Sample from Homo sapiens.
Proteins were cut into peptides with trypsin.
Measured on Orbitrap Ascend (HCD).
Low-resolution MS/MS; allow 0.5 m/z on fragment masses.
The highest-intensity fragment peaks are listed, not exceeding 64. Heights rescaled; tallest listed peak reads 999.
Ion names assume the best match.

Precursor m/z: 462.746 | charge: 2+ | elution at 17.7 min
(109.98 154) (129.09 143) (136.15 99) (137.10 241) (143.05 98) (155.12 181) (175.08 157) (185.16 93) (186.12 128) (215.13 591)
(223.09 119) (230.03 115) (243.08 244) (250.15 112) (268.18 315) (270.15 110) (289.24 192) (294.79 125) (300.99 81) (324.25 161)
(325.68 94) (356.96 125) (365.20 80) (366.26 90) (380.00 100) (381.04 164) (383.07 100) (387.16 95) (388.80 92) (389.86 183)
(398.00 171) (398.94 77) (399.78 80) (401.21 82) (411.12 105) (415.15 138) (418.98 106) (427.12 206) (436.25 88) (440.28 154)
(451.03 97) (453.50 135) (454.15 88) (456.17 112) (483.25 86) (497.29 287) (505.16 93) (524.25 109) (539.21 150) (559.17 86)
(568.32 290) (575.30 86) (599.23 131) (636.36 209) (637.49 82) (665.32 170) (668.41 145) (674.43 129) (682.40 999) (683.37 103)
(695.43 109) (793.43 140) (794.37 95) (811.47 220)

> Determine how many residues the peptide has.
The peptide is 9 residues long.

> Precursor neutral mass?
The m/z less the proton mass (1.00728), all multiplied by 2, is 923.477 Da.

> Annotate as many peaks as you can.
- y(1) +K(+8), 155.12
- y(2) +L, 268.18
- y(4) +GD, 440.28
- y(5) +G, 497.29
- y(6) +A, 568.32
- y(7) +N, 682.40
- y(8) +E, 811.47
- b(2) +LE, 243.08
- y(1)-H2O, 137.10
- y(3)-H2O, 365.20
- y(3)-NH3, 366.26
- y(7)-NH3, 665.32
- y(8)-H2O, 793.43
- b(6)-H2O, 524.25
- a(2), 215.13
- y(7)+i, 683.37

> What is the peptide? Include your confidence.
LENAGGDLK(+8) - near certain, 99%

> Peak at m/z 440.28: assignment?
That peak, m/z 440.28, is y(4): the last 4 residues (GDLK), charge 1+.

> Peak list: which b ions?
b2.

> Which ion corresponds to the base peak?
m/z 682.40 is labelled y(7), which refers to the last 7 residues (NAGGDLK), charge 1+.